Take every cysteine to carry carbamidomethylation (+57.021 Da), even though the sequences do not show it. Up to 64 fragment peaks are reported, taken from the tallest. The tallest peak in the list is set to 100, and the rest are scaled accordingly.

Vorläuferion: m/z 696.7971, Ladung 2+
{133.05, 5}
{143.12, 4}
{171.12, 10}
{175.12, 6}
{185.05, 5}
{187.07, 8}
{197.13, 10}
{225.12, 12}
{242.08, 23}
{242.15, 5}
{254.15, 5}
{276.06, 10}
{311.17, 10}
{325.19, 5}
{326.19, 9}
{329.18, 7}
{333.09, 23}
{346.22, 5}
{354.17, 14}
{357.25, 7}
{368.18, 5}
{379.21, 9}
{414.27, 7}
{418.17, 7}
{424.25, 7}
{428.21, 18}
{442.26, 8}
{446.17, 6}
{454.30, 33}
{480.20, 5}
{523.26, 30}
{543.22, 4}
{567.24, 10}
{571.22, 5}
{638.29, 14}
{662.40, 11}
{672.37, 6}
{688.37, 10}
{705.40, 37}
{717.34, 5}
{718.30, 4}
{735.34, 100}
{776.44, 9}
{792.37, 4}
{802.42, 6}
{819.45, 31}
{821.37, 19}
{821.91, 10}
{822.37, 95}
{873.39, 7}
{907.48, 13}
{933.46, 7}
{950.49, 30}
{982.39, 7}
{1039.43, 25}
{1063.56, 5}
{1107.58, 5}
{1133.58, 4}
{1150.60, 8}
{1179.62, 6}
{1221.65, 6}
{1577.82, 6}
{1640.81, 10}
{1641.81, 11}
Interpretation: (pyro)-QLEGCSPDGSGFR - confident, 99%
Elemental formula: C57H85N17O22S
Calculated monoisotopic mass: 1391.5776 Da
Matched intensity: 40%
Backbone bonds with an ion: 9 of 12
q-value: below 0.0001
Protein match: Heat shock protein beta-9 (A0A4X1U196)
Residues: 84-96
Residues whose order the peaks leave open: Q1-L2, G9-S10, G11-F12
Fragment matches: y1+ (175.12) | a2+ (197.13) | b2+ (225.12) | b3+ (354.17) | y7++ (368.18) | y3+ (379.21) | y5+ (523.26) | b5+ (571.22) | y6+ (638.29) | y7-H2O+ (717.34) | y7+ (735.34) | y8+ (822.37) | y9+ (982.39) | y10+ (1039.43)

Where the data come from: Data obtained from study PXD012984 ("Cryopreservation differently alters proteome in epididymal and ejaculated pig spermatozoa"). The sample is from Sus scrofa domesticus. The study compares the proteome of fresh and frozen-thawed boar spermatozoa taken from the cauda epididymis and from the ejaculate of the same boars, which differ in how well they survive freezing. Four sperm sources (fresh and frozen-thawed, epididymal and ejaculated) were quantified by SWATH with three technical replicates each. Conditions of this sample: material: spermatozoa. Peptides were produced with trypsin as the protease. MS instrument: TripleTOF 5600.